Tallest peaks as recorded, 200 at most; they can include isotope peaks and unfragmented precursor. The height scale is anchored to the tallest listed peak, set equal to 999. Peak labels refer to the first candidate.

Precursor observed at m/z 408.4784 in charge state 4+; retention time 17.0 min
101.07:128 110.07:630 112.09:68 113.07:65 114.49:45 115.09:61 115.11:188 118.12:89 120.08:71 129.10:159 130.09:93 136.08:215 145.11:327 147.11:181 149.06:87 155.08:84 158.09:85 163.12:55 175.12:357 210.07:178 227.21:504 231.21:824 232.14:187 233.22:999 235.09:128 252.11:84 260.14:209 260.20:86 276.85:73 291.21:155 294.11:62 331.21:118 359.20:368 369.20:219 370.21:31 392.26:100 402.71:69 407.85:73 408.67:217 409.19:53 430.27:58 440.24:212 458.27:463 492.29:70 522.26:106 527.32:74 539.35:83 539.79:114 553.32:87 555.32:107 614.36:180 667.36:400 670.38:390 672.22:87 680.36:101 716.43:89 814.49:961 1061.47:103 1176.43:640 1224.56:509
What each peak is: y1 +R (175.12); y2 +G (232.14); y3 +H (369.20); y4 +A (440.24); y5 +I (553.32); y6 +N (667.36); y7++ +H (402.71); b1 +(+144.10)-D (260.14); b2 +V (359.20); b3 +V (458.27); b8++ (539.79); y1-NH3 (158.09); y9-NH3++ (522.26); a2 (331.21); a3 (430.27); LQQ internal (370.21); imm. Q (101.07); imm. H (110.07); imm. R-NH3 (112.09); tag ion (145.11); reporter (115.11)
Suggested sequence: (+144.10)-DVVLQQHNIAHGR - uncertain, 50% / (+144.10)-DVVLQQHNLAHGR - uncertain, 50%
The sequence fits with Ile and with Leu.
Precursor neutral mass: 1629.884 Da

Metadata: Organisms in this study: Triticum aestivum and Triticum turgidum subsp. durum. Conditions of this sample: material: wholemeal flour (grain); extract: total extractable protein (50% 1-propanol, Tris-HCl, DTT), tryptic peptides; itraq mix: control cultivar (114, 116) and ATI-silenced line (115, 117). The proteins were cleaved with trypsin. The mass spectrometer used for acquisition was Q Exactive HF.